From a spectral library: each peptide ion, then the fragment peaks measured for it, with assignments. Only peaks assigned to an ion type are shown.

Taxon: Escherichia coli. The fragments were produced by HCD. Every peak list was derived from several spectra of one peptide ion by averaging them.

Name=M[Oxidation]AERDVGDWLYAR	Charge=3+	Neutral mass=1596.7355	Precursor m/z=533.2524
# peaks
136.076: 24 (immonium Y)
158.092: 5 (y1-NH3)
159.092: 78 (immonium W)
175.119: 37 (y1)
191.085: 11 (a2)
229.130: 7 (y2-NH3)
246.156: 19 (y2)
310.129: 10 (b5(2+))
346.180: 7 (y5-NH3(2+))
392.194: 6 (y3-NH3)
409.220: 100 (y3)
445.687: 5 (b8(2+))
511.920: 43 (precursor-CH4SO(3+))
522.304: 66 (y4)
527.578: 6 (precursor-NH3(3+))
619.251: 11 (b5)
625.816: 5 (y10(2+))
626.315: 5 (y10(2+) 13C)
690.338: 18 (y11(2+))
708.382: 31 (y5)
725.858: 12 (y12(2+))
775.342: 7 (b7)
826.366: 22 (b8-CH4SO)
880.429: 14 (y7)
890.367: 47 (b8)
1012.450: 5 (b9-CH4SO)
1076.439: 11 (b9)
Estimated probability: 0.99